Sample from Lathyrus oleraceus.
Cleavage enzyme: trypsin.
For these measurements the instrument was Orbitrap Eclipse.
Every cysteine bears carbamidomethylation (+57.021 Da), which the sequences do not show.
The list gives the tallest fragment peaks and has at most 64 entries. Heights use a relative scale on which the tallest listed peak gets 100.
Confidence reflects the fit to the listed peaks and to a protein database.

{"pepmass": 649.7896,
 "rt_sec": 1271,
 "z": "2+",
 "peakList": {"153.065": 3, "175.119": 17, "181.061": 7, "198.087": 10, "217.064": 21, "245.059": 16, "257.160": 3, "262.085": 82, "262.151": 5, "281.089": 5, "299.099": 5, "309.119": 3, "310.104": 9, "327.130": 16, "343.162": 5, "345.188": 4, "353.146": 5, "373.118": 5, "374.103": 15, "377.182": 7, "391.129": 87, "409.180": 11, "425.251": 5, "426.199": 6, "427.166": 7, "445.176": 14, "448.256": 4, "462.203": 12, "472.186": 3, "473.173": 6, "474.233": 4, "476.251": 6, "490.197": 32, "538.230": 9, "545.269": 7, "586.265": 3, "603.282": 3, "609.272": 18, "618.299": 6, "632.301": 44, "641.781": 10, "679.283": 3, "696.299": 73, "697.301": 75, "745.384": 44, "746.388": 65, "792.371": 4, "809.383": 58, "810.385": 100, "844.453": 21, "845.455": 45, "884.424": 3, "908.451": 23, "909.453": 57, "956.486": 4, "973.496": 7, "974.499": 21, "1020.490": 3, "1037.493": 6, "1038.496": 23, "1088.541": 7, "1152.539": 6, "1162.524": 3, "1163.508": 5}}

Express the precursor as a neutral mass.
M = (m/z − 1.00728) × 2 = 1297.565 Da.

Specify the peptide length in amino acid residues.
Residues: 11.

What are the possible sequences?
M[Oxidation]NEVISAEM[Oxidation]SR
Reliability: confident
Next best: none in contention

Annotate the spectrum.
175.119	y1
198.087	b2-CH4SO
245.059	b2-NH3
262.085	b2
262.151	y2
327.130	b3-CH4SO
343.162	internal NEV
345.188	y3-CH4SO
373.118	b3-H2O
374.103	b3-NH3
391.129	b3
426.199	b4-CH4SO
462.203	a4
472.186	b4-H2O
473.173	b4-NH3
474.233	y4-CH4SO
490.197	b4
538.230	y4
545.269	y5-CH4SO
603.282	b5
609.272	y5
632.301	y6-CH4SO
696.299	y6
745.384	y7-CH4SO
809.383	y7
844.453	y8-CH4SO
908.451	y8
973.496	y9-CH4SO
1037.493	y9

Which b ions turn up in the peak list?
b2, b3, b4 and b5.

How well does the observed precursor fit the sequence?
Expected m/z 649.7894; deviation +0.3 ppm.

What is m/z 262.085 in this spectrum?
The identity of the m/z 262.085 peak is b2: the first 2 residues (MN), charge 1+.